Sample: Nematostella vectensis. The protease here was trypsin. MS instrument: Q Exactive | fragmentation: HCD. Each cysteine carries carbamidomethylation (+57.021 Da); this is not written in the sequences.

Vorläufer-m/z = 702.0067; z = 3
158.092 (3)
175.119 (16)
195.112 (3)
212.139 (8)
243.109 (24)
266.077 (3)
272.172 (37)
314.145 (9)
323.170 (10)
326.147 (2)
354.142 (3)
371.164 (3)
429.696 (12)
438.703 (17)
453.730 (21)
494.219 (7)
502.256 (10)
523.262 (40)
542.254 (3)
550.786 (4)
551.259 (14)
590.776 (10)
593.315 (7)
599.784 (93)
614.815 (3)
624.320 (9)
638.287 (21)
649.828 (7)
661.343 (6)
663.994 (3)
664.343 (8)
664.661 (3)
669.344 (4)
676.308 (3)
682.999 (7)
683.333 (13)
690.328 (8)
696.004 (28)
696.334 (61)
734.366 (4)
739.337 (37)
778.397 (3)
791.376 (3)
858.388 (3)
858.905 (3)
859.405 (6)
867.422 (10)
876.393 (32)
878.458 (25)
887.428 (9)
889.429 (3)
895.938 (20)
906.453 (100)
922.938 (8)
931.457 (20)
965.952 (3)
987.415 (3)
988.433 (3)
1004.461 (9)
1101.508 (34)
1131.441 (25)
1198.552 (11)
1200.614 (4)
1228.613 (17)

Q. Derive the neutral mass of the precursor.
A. Take the m/z, subtract 1.00728, multiply what remains by 3, and you get 2102.998 Da.

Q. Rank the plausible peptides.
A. GGQAGPRPGQPPQHTDSFNR [99%]

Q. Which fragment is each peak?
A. 158.092 is y1-NH3, 175.119 is y1, 195.112 is internal-PP, 243.109 is b3, 314.145 is b4, 323.170 is internal-QPP, 354.142 is b5-NH3, 371.164 is b5, 429.696 is y7-H2O++, 438.703 is y7++, 453.730 is b10++, 494.219 is y8-NH3++, 502.256 is b11++, 523.262 is y4, 542.254 is y9-H2O++, 550.786 is b12++, 551.259 is y9++, 590.776 is y10-H2O++, 599.784 is y10++, 614.815 is b13++, 624.320 is b7, 638.287 is y5, 663.994 is y18+++, 676.308 is internal-PPQHTD, 682.999 is y19+++, 683.333 is b14++, 696.004 is p-H2O+++, 696.334 is p-NH3+++, 739.337 is y6, 778.397 is b9, 791.376 is b16++, 858.388 is y7-H2O, 858.905 is y15-NH3++, 867.422 is y15++, 876.393 is y7, 878.458 is a10, 887.428 is y16-NH3++, 889.429 is b10-NH3, 895.938 is y16++, 906.453 is b10, 922.938 is y17-NH3++, 931.457 is y17++, 987.415 is y8-NH3, 1004.461 is y8, 1101.508 is y9, 1198.552 is y10, 1200.614 is a13, 1228.613 is b13